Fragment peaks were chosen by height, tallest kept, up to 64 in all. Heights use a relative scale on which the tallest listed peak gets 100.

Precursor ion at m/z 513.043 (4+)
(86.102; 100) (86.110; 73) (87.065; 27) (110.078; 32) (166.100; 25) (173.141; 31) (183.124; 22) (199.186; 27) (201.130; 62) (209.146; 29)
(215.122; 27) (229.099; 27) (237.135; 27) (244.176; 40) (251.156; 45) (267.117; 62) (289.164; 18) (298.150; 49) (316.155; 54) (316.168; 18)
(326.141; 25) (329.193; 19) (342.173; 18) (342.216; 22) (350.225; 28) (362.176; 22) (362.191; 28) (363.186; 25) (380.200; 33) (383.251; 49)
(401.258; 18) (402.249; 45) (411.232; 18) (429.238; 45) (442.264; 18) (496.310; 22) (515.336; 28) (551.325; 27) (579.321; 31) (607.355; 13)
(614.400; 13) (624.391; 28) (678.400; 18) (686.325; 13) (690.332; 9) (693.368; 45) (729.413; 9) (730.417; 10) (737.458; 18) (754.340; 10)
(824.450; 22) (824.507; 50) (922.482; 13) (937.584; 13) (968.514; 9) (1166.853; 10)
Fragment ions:
b3: 316.155
y3: 383.251
b4-H2O: 411.232
b4: 429.238
y5-NH3: 607.355
y5: 624.391
y6: 737.458
y7: 824.507
y8: 937.584
y17++: 968.514
Matches:
1. ISDILNDINNISLQLHVK (90%)
Mods: none | Molecular formula: C90H153N25O29 | Monoisotopic mass: 2048.1266 Da | Matched intensity: 18% | Cleavages seen: 8 of 17 | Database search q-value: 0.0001 | Protein: Serine hydroxymethyltransferase (glyA, A0A7K1NY42) | Protein positions: 381-398 | Observed mass: 2048.143 Da

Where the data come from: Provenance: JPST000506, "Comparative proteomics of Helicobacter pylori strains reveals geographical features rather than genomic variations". Conditions of this sample: organism: Helicobacter pylori. Peptides were produced with trypsin as the protease.